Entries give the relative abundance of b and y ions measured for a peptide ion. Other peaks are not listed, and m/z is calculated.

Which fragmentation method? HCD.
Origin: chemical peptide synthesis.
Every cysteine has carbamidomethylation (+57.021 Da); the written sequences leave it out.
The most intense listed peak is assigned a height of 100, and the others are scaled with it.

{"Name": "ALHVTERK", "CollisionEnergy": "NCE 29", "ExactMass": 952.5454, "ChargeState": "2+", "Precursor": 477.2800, "x": [147.113, 185.128, 303.214, 322.187, 385.219, 404.227, 421.256, 432.257, 441.761, 533.304, 632.373, 769.432], "intensity": [4, 3, 4, 34, 100, 3, 5, 3, 10, 33, 42, 16], "ann": ["y1", "b2", "y2", "b3", "y6^2", "b7^2", "b4", "y3", "y7^2", "y4", "y5", "y6"]}

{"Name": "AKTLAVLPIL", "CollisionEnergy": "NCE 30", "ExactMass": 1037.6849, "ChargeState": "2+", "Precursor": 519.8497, "x": [132.102, 200.139, 245.186, 301.187, 342.239, 349.234, 397.760, 414.271, 455.323, 485.308, 584.377, 697.461, 794.513, 907.598], "intensity": [31, 5, 9, 1, 57, 11, 21, 4, 34, 7, 38, 100, 12, 24], "ann": ["y1", "b2", "y2", "b3", "y3", "b7^2", "b8^2", "b4", "y4", "b5", "b6", "b7", "b8", "b9"]}

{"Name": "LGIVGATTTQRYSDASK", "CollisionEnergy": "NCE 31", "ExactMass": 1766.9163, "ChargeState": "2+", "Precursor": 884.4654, "x": [147.113, 171.113, 234.145, 284.197, 305.182, 383.265, 420.209, 440.287, 507.241, 511.324, 629.307, 664.826, 693.336, 742.871, 799.413, 827.923, 954.464, 1055.512, 1098.627, 1156.559, 1257.607, 1328.644, 1385.666, 1463.749, 1484.734, 1534.786], "intensity": [20, 16, 29, 75, 42, 8, 10, 4, 6, 10, 6, 8, 47, 92, 25, 26, 6, 16, 6, 28, 51, 27, 100, 31, 27, 14], "ann": ["y1", "b2", "y2", "b3", "y3", "b4", "y4", "b5", "y5", "b6", "y11^2", "y12^2", "y13^2", "y14^2", "y15^2", "y16^2", "y8", "y9", "b11", "y10", "y11", "y12", "y13", "b14", "y14", "b15"]}

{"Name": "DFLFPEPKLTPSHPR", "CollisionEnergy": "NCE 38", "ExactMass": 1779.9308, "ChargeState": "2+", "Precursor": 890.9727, "x": [175.119, 263.103, 272.172, 376.187, 409.231, 468.275, 496.263, 516.801, 593.315, 629.849, 694.363, 703.383, 807.447, 935.542, 1032.595, 1161.637, 1258.690, 1405.759], "intensity": [10, 100, 11, 24, 4, 5, 2, 13, 27, 4, 21, 5, 22, 6, 54, 8, 66, 8], "ann": ["y1", "b2", "y2", "b3", "y3", "y8^2", "y4", "y9^2", "y5", "y11^2", "y6", "y12^2", "y7", "y8", "y9", "y10", "y11", "y12"]}

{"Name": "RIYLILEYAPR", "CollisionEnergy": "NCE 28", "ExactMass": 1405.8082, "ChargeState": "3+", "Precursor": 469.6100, "x": [175.119, 253.640, 270.192, 272.172, 330.216, 343.209, 374.703, 386.758, 433.256, 506.272, 546.340, 635.315, 659.424, 748.399, 772.508, 861.483, 901.551], "intensity": [5, 3, 1, 18, 2, 20, 4, 1, 11, 79, 72, 70, 100, 39, 27, 2, 14], "ann": ["y1", "y4^2", "b2", "y2", "b5^2", "y3", "y6^2", "b6^2", "b3", "y4", "b4", "y5", "b5", "y6", "b6", "y7", "b7"]}

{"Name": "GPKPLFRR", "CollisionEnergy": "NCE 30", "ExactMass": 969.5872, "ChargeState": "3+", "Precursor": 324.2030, "x": [155.081, 175.119, 296.190, 344.716, 408.764, 457.290, 478.288, 591.373, 688.425], "intensity": [6, 13, 3, 100, 36, 3, 3, 3, 5], "ann": ["b2", "y1", "y4^2", "y5^2", "y6^2", "y7^2", "y3", "y4", "y5"]}

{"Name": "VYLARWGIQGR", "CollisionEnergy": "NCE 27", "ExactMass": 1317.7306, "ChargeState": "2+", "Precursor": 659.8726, "x": [175.119, 232.140, 263.139, 360.199, 376.223, 447.260, 472.265, 528.807, 530.305, 603.361, 610.338, 716.384, 789.441, 959.546, 1087.605, 1144.626], "intensity": [65, 21, 100, 21, 25, 14, 10, 24, 40, 44, 16, 86, 15, 34, 25, 35], "ann": ["y1", "y2", "b2", "y3", "b3", "b4", "y8^2", "y9^2", "y5", "b5", "y10^2", "y6", "b6", "b8", "b9", "b10"]}

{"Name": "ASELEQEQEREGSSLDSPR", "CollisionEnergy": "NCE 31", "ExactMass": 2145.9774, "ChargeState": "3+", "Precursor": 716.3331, "x": [159.076, 175.119, 272.172, 288.119, 359.204, 401.203, 474.231, 552.276, 587.315, 616.797, 658.304, 674.347, 680.826, 745.348, 761.379, 809.377, 818.400, 873.898, 930.440, 947.443, 986.940, 994.961, 1038.477], "intensity": [14, 5, 2, 19, 29, 4, 7, 12, 3, 9, 2, 6, 24, 35, 3, 61, 9, 100, 70, 5, 6, 25, 7], "ann": ["b2", "y1", "y2", "b3", "y3", "b4", "y4", "y10^2", "y5", "y11^2", "b6", "y6", "y12^2", "y13^2", "y7", "y14^2", "y8", "y15^2", "y16^2", "y9", "b18^2", "y17^2", "y18^2"]}

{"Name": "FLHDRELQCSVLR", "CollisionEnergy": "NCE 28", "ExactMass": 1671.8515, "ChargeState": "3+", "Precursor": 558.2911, "x": [175.119, 261.160, 288.203, 317.671, 387.271, 398.219, 399.698, 456.240, 474.303, 513.246, 520.270, 580.814, 600.285, 634.334, 638.327, 643.801, 706.857, 762.393, 763.399, 911.473], "intensity": [4, 8, 2, 2, 2, 7, 4, 6, 8, 1, 10, 9, 2, 16, 35, 1, 100, 4, 10, 2], "ann": ["y1", "b2", "y2", "y5^2", "y3", "b3", "b6^2", "b7^2", "y4", "b4", "b8^2", "y9^2", "b9^2", "y5", "y10^2", "b10^2", "y11^2", "y6", "y12^2", "b7"]}

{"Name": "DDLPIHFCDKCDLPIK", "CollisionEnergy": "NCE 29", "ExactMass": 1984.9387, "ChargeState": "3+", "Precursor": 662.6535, "x": [147.113, 231.061, 260.197, 344.145, 357.250, 437.247, 441.198, 470.334, 574.776, 585.361, 648.310, 691.341, 716.839, 758.813, 773.381, 815.355, 821.908, 863.882, 873.486, 878.450, 920.424, 935.963, 988.513, 1113.467, 1148.544, 1295.612], "intensity": [10, 17, 2, 6, 13, 2, 3, 11, 2, 2, 9, 2, 41, 3, 12, 4, 100, 2, 3, 10, 2, 1, 3, 2, 4, 6], "ann": ["y1", "b2", "y2", "b3", "y3", "y7^2", "b4", "y4", "y9^2", "y5", "y10^2", "b6", "y11^2", "b12^2", "y12^2", "b13^2", "y13^2", "b14^2", "y7", "y14^2", "b15^2", "y15^2", "y8", "b9", "y9", "y10"]}